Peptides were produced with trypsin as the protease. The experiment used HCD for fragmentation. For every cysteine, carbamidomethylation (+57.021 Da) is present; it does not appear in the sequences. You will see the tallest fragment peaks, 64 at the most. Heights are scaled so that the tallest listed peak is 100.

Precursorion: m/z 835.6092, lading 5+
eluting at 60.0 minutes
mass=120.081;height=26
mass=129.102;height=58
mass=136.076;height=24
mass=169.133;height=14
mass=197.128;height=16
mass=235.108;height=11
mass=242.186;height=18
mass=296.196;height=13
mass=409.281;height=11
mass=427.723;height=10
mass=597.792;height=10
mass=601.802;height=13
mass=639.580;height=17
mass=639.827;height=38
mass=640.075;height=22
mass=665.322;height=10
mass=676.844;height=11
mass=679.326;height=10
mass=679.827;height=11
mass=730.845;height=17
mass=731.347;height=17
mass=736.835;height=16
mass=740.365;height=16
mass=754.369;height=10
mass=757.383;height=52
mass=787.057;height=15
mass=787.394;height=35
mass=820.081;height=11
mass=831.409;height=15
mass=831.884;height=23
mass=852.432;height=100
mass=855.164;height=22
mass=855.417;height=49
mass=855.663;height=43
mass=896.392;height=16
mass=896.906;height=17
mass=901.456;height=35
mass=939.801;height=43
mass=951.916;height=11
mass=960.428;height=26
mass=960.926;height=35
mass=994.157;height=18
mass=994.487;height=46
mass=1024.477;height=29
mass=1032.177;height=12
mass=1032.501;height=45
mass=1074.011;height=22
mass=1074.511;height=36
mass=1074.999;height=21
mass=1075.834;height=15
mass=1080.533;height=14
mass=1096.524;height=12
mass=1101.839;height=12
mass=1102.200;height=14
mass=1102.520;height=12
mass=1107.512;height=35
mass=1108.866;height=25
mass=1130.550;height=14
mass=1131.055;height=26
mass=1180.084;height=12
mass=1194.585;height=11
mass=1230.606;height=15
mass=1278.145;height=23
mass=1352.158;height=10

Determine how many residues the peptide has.
A total of 36 residues.

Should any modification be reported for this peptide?
No, there is none to report.

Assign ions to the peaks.
120.08 is Imm-F, 136.08 is Imm-Y, 169.13 is internal PV-CO, 197.13 is internal PV, 242.19 is b2, 296.20 is internal PVV, 409.28 is internal PVVI, 427.72 is b8 2+, 597.79 is b11 2+, 601.80 is y10 2+, 679.33 is b12 2+, 679.83 is b12 2+ isotope, 730.85 is y12 2+, 731.35 is y12 2+ isotope, 736.84 is b13 2+, 740.37 is b7-NH3, 757.38 is b7, 787.06 is y20 3+, 787.39 is y20 3+ isotope, 820.08 is y21 3+, 831.88 is y14 2+, 852.43 is y22 3+, 896.39 is y15 2+, 901.46 is y23 3+, 939.80 is y24 3+, 951.92 is y16-NH3 2+, 960.43 is y16 2+, 960.93 is y16 2+ isotope, 994.16 is y25 3+, 994.49 is y25 3+ isotope, 1024.48 is y17 2+, 1032.18 is y26 3+, 1074.01 is y18 2+, 1074.51 is y18 2+ isotope, 1080.53 is b10, 1130.55 is y19 2+, 1131.06 is y19 2+ isotope, 1180.08 is y20 2+, 1194.59 is b11, 1278.15 is y22 2+

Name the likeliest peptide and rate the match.
- IKQENSGPPENYDFPVVIVKQESDEESRPQNANYPR 98%

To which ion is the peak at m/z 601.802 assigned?
mz=601.802; ion=y10 2+; description=the last 10 residues (SRPQNANYPR), charge 2+

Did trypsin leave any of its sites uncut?
Missed cleavages: 2; C-terminal to K2 and K20.